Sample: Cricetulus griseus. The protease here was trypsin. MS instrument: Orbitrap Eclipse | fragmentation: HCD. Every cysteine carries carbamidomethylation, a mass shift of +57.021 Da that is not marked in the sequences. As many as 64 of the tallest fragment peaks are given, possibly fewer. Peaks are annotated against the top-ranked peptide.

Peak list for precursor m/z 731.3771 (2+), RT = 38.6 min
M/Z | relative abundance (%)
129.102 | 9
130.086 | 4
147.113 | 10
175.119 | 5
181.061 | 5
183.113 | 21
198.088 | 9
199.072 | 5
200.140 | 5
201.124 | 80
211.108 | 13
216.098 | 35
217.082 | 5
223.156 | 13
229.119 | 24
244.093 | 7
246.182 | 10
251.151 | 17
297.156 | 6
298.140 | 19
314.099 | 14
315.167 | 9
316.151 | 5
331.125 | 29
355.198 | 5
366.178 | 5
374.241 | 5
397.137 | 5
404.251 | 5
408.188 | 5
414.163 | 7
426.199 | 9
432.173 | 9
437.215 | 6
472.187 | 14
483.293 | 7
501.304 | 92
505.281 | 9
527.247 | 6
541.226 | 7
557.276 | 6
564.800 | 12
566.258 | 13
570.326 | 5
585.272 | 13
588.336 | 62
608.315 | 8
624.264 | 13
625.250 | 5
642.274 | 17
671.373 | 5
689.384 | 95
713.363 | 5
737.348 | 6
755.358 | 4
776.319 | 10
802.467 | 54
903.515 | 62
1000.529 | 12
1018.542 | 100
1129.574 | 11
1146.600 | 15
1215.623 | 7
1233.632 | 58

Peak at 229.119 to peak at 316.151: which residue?
They sit 87.032 apart, and that matches serine (S) (residue mass 87.032).

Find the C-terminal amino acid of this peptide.
K, lysine.

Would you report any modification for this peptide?
No reportable modification.

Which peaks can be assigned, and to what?
y1-18	129.102
y1-17	130.086
y1	147.113
int(SQ-18)	198.088
int(DT-18)	199.072
a2	201.124
b2-18	211.108
int(SQ)	216.098
int(DT)	217.082
b2	229.119
int(QD)	244.093
y2	246.182
int(VSQ-18)	297.156
b3-18	298.140
int(VSQ)	315.167
b3	316.151
int(SQD)	331.125
int(PGTV)	355.198
y4	404.251
b4-18	426.199
int(SQDT)	432.173
y5-18	483.293
y5	501.304
b5-18	541.226
y11-18^2	564.800
y6-18	570.326
y6	588.336
y12-18^2	608.315
b6-18	642.274
y7-18	671.373
y7	689.384
b7-18	755.358
y8	802.467
y9	903.515
y10-18	1000.529
y10	1018.542
y11-17	1129.574
y11	1146.600
y12-18	1215.623
y12	1233.632

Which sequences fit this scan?
1) EVSQDTLTSPGTVK: 99%

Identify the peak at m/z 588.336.
Ion y6 is the peak at m/z 588.336: the last 6 residues (SPGTVK), charge 1+.

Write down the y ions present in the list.
y1, y2, y4, y5, y6, y7, y8, y9, y10, y11 and y12.

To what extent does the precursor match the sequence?
With a calculated m/z of 731.3752, the error comes to +2.6 ppm.

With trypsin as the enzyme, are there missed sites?
No, none.